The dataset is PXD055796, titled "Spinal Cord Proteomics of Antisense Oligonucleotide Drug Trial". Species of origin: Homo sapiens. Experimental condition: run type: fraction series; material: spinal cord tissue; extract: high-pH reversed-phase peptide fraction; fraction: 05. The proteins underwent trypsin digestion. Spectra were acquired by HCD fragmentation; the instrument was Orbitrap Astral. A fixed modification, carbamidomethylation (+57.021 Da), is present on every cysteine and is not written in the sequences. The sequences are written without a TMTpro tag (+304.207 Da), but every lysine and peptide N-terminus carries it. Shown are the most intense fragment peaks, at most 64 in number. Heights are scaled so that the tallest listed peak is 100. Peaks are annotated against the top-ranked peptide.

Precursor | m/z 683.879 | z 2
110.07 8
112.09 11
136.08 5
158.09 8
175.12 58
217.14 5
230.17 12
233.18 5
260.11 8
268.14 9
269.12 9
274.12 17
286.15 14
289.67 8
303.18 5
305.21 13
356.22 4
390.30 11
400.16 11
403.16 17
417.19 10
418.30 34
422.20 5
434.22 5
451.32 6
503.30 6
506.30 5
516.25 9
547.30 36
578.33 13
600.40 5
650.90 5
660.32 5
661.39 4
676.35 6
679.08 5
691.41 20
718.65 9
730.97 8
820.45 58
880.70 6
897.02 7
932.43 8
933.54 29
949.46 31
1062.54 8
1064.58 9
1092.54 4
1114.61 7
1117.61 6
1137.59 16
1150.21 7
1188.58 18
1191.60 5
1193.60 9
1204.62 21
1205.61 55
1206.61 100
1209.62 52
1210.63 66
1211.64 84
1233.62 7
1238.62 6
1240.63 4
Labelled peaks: y1 175.12, y2 303.18, y3 434.22, y4 547.30, y5 676.35, y7 949.46, b1 418.30, b2 578.33, b3 691.41, b4 820.45, b5 933.54, b6 1064.58, y1-NH3 158.09, y2-NH3 286.15, y3-NH3 417.19, y7-NH3 932.43, a1 390.30, LEI internal 356.22, CLE internal 403.16, CLEI internal 516.25, immonium R-NH3 112.09, cleaved tag 305.21
Hits:
#1 ICLEIMQR (99%)
Modifications: only the fixed ones
Elemental formula: C52[13C]7H104N14[15N]2O16S2
Intensity explained: 39%
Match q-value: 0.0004
From protein: Vigilin (HDLBP, Q00341)
Measured neutral mass: 1365.743 Da
Order not fixed by the main ion series: none